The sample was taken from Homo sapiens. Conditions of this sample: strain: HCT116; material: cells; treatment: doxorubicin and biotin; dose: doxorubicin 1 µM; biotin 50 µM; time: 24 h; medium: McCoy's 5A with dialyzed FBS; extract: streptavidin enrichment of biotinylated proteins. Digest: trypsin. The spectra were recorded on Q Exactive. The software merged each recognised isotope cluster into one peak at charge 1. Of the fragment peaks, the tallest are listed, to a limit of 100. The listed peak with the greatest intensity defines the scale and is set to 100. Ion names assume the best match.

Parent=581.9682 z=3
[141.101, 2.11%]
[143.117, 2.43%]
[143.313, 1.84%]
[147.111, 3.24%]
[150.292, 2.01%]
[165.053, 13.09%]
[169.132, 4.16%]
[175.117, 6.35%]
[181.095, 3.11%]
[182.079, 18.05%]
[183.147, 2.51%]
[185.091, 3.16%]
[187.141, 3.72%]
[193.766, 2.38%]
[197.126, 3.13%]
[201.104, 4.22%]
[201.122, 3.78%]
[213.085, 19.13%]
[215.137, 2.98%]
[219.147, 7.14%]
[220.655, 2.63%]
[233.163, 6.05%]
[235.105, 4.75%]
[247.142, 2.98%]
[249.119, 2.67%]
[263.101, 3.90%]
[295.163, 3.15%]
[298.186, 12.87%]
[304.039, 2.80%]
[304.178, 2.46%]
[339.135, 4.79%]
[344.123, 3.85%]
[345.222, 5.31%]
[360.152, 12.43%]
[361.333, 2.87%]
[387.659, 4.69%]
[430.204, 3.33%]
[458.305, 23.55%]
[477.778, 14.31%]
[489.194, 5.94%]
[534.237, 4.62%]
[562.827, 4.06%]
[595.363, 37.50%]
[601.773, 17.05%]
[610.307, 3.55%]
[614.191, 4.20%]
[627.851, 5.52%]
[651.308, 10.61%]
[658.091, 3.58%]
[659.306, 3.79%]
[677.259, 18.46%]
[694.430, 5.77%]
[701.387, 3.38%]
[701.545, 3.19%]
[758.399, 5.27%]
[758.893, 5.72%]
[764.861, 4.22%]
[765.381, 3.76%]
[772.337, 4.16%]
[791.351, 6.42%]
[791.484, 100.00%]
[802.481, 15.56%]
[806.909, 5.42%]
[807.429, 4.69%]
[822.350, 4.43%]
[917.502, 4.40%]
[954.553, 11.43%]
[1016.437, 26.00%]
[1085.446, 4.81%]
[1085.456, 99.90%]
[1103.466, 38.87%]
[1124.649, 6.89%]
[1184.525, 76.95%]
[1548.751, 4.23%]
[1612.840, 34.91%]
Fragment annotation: 175.12 (y1), 201.10 (a2), 298.19 (y5++), 344.12 (b3), 345.22 (y3), 360.15 (int PDF), 458.31 (y4), 477.78 (y8++), 489.19 (int PDFE), 562.83 (y10++), 595.36 (y5), 677.26 (b6), 694.43 (y6), 758.40 (y13++), 772.34 (b7-H2O), 791.48 (y7), 954.55 (y8), 1124.65 (y10), 1612.84 (y14)
Best candidate: MPDFEGLYPVHLAVR
Certainty: almost certain
PTMs: none
Share of listed intensity explained: 38%
Bond coverage: 12 of 14
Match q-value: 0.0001
Taxon: Homo sapiens
Observed mass: 1742.883 Da
Order taken from the database: F4-E5, A13-V14